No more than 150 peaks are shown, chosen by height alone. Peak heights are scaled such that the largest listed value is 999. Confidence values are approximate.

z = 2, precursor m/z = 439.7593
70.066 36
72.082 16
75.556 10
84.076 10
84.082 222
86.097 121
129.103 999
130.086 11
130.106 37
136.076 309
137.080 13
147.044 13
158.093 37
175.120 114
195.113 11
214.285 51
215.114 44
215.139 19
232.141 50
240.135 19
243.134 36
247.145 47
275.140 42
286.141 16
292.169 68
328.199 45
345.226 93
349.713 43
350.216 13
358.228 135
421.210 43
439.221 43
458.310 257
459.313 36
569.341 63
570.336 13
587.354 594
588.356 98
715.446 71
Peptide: YKELLGR
P(correct): 99%
Lower-ranked matches: n/a
Elemental formula: C40H67N11O11
Share of listed intensity explained: 66%
Backbone bonds with an ion: 6 of 6
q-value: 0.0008
From protein: NTR domain-containing protein (DPMN_186243, A0A9D4I807)
Protein positions: 250-256
Protein's organism: Dreissena polymorpha
Fragment annotation: 84.082 [immonium K-NH3]; 86.097 [immonium L/I]; 136.076 [immonium Y]; 137.080 [immonium Y 13C]; 158.093 [y_1-NH3]; 175.120 [y_1]; 215.114 [y_2-NH3]; 215.139 [int(EL-CO)]; 232.141 [y_2]; 243.134 [int(EL)]; 275.140 [b_2-NH3]; 292.169 [b_2]; 328.199 [y_3-NH3]; 345.226 [y_3]; 349.713 [y_6-NH3++]; 350.216 [y_6-NH3++ 13C]; 358.228 [y_6++]; 421.210 [b_3]; 458.310 [y_4]; 459.313 [y_4 13C]; 569.341 [y_5-H2O]; 587.354 [y_5]; 588.356 [y_5 13C]; 715.446 [y_6]

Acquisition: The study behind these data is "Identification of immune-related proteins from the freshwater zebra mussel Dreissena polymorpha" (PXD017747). Organism of origin: Dreissena polymorpha. Proteins were digested with trypsin. The data come from Q Exactive HF.